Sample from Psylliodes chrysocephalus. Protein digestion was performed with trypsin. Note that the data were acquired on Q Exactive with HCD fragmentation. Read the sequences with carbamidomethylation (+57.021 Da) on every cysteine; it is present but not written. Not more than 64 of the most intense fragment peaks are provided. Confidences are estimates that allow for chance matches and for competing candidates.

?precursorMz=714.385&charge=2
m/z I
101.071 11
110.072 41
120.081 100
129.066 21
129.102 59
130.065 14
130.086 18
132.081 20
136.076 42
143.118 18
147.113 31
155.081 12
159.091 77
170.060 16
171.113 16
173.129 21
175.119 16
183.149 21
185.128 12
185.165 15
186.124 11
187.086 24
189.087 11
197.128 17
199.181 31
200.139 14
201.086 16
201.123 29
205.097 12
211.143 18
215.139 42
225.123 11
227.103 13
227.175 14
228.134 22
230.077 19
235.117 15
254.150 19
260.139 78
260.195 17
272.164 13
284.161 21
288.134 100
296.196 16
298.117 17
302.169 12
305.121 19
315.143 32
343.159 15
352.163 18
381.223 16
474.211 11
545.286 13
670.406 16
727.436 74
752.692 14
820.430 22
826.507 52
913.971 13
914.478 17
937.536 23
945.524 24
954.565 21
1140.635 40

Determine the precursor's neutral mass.
Evaluating 2 × (m/z − 1.00728) gives 1426.755 Da.

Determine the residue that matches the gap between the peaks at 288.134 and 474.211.
Gap: 186.077 | Match: tryptophan (W) | Residue mass: 186.079

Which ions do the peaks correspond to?
147.11	y1
260.20	y2
670.41	y6
727.44	y7
826.51	y8
954.57	y9
1140.64	y10
288.13	b2
474.21	b3
129.10	y1-H2O
130.09	y1-NH3
937.54	y9-NH3
260.14	a2
254.15	int(VGP)
101.07	imm. Q
159.09	imm. W

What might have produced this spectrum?
TWWQVGPLAEIK (very high)

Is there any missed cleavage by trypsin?
Missed sites: 0.

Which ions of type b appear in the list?
b2 and b3.